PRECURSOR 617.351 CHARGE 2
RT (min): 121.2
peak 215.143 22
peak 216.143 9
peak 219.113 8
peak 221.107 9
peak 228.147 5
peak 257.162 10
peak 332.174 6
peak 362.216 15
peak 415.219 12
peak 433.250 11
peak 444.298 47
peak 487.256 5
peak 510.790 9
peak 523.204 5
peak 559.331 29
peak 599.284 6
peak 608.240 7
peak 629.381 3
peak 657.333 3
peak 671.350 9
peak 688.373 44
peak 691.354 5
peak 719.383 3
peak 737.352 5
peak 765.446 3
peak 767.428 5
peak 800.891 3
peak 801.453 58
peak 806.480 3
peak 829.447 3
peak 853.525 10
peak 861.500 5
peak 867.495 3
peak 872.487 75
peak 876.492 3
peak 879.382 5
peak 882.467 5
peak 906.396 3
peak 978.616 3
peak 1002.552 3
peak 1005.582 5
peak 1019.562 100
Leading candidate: TLFALEDGIVR (prob. 99%)
Modified residues: none
Elemental formula: C56H92N14O17
Calculated mass: 1232.6765 Da
Bond coverage: 6 of 10
Measured neutral mass: 1232.687 Da
Matched peaks: 215.143 (b2); 219.113 (FA internal); 257.162 (y2-NH3); 362.216 (b3); 433.250 (b4); 444.298 (y4); 559.331 (y5); 671.350 (y6-NH3); 688.373 (y6); 801.453 (y7); 872.487 (y8); 1002.552 (y9-NH3); 1019.562 (y9)

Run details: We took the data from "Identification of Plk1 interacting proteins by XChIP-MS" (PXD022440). The biological source of the sample is Xenopus laevis. The sample: material: chromatin immunoprecipitate from sperm nuclei replicated in egg extract; extract: formaldehyde cross-linked chromatin immunoprecipitation, in-gel tryptic digest. Proteins were subjected to digestion with trypsin. MS instrument: TripleTOF 4600.